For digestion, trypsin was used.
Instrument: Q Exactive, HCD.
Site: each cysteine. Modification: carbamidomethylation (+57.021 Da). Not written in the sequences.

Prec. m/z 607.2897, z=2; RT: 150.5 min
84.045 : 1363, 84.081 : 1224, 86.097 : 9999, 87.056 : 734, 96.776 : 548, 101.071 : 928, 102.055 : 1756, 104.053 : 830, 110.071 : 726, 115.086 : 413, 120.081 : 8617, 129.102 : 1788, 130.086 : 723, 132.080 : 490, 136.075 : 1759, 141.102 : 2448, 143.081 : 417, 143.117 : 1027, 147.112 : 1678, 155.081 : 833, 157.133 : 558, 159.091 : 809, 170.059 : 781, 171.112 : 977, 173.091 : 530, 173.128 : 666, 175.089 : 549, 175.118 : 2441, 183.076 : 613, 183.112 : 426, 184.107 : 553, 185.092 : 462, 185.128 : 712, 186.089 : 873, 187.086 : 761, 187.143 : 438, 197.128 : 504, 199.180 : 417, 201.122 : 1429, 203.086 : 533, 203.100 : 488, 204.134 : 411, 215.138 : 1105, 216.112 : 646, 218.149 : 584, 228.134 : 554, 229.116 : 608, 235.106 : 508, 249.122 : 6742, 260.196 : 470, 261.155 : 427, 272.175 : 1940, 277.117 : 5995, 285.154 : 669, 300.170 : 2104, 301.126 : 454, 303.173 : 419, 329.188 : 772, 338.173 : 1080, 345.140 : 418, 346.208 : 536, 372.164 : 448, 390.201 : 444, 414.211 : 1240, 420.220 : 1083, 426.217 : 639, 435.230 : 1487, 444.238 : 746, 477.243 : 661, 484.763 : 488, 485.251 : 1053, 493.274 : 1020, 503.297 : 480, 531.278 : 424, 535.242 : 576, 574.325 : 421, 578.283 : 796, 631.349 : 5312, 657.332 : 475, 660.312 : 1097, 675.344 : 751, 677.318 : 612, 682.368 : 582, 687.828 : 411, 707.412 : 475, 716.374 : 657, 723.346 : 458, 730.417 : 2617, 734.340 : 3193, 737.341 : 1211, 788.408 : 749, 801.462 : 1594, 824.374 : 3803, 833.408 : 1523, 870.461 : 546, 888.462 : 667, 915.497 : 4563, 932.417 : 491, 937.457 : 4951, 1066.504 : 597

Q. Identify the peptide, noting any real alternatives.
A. FELSEDFQAK (99%)

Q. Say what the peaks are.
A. 84.045 imm(E-H2O) | 84.081 imm(K-NH3) | 86.097 imm(L/I) | 101.071 imm(Q) | 102.055 imm(E) | 120.081 imm(F) | 129.102 y1-H2O | 130.086 y1-NH3 | 147.112 y1 | 201.122 y2-NH3 | 218.149 y2 | 249.122 a2 | 277.117 b2 | 346.208 y3 | 390.201 b3 | 493.274 y4 | 737.341 y6 | 824.374 y7 | 937.457 y8 | 1066.504 y9
Likely co-fragmented peptide: LWNAVGATLNR [z=2] - 175.118 y1 | 300.170 b2 | 414.211 b3 | 485.251 b4 | 574.325 y5 | 631.349 y6 | 730.417 y7 | 915.497 y9